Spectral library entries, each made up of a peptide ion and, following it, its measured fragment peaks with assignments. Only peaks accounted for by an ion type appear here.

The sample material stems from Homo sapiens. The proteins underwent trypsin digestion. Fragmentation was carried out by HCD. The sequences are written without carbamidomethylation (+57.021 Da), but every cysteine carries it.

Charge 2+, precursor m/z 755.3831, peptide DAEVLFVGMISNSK
120.081;36 [F immonium]
129.102;25 [y1-H2O]
130.086;12 [y1-NH3]
147.112;24 [y1]
159.076;206 [a2]
183.113;24 [internal IS-H2O]
185.164;31 [internal VL-CO]
187.071;472 [b2]
201.086;59 [internal AE]
201.123;38 [internal IS]
202.082;14 [internal SN]
213.159;48 [internal VL]
216.134;16 [y2-H2O]
219.150;19 [internal FV-CO]
229.118;88 [internal EV]
233.164;20 [internal LF-CO]
234.144;74 [y2]
247.143;14 [internal FV]
261.159;37 [internal LF]
298.103;38 [b3-H2O]
300.155;85 [internal AEV]
302.154;25 [internal GMI]
304.165;19 [internal FVG]
316.113;999 [b3]
324.191;20 [internal EVL-H2O]
331.160;38 [y3-NH3]
342.201;25 [internal EVL]
348.187;158 [y3]
360.228;39 [internal VLF]
387.186;77 [a4]
389.185;12 [internal GMIS]
397.172;41 [b4-H2O]
413.238;22 [internal AEVL]
415.181;459 [b4]
417.209;21 [y4-H2O]
435.218;392 [y4]
483.246;41 [y9-NH3++]
489.269;15 [internal EVLF]
500.272;52 [a5]
510.257;28 [b5-H2O]
528.265;178 [b5]
531.274;15 [y5-NH3]
548.301;188 [y5]
657.323;20 [b6-H2O]
662.320;15 [y6-NH3]
675.332;105 [b6]
679.342;103 [y6]
718.352;35 [y7-H2O]
719.337;35 [y7-NH3]
736.364;696 [y7]
774.400;29 [b7]
817.427;15 [y8-H2O]
818.407;27 [y8-NH3]
831.423;27 [b8]
835.432;394 [y8]
964.495;24 [y9-H2O]
965.477;35 [y9-NH3]
982.500;557 [y9]
1077.571;15 [y10-H2O]
1078.566;29 [y10-NH3]
1095.585;418 [y10]
1194.655;85 [y11]
How sure: 0.99

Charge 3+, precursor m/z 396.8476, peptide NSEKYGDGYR
102.056;140 [E immonium]
112.088;46 [R-NH3 immonium]
129.112;41 [R immonium]
136.076;876 [Y immonium]
158.093;90 [y1-NH3]
173.056;53 [internal GD]
174.088;133 [a2]
175.119;520 [y1]
185.056;59 [b2-NH3]
198.105;111 [y3++]
202.083;49 [b2]
255.620;44 [y4++]
338.181;200 [y2]
395.204;999 [y3]
421.200;47 [y7-NH3++]
429.709;322 [y7++]
485.224;199 [y8-H2O++]
492.224;139 [y4-H2O]
494.225;39 [y8++]
510.232;220 [y4]
537.746;155 [y9++]
549.242;150 [y5-H2O]
567.253;683 [y5]
712.303;54 [y6-H2O]
730.316;756 [y6]
858.408;47 [y7]
How sure: 0.99

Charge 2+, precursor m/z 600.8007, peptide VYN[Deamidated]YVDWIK
129.102;100 [y1-H2O]
130.086;64 [y1-NH3]
136.076;999 [Y immonium]
147.113;164 [y1]
159.092;124 [W immonium]
215.103;13 [internal VD]
235.144;671 [a2]
242.186;27 [y2-H2O]
251.102;153 [internal YN[Deamidated]-CO]
260.197;199 [y2]
263.139;129 [b2]
272.176;67 [internal WI-CO]
274.118;38 [internal DW-CO]
279.097;272 [internal YN[Deamidated]]
300.170;29 [internal WI]
302.113;143 [internal DW]
360.153;12 [b3-H2O]
378.166;257 [b3]
401.182;78 [internal VDW]
415.197;34 [internal DWI]
442.160;57 [internal YN[Deamidated]Y]
446.276;196 [y3]
493.192;232 [internal N[Deamidated]YVD]
513.233;14 [a4]
541.228;15 [b4]
561.300;160 [y4]
564.245;37 [internal YVDW]
660.371;104 [y5]
823.434;143 [y6]
921.443;15 [y7-NH3]
938.461;291 [y7]
1101.525;101 [y8]
How sure: 0.99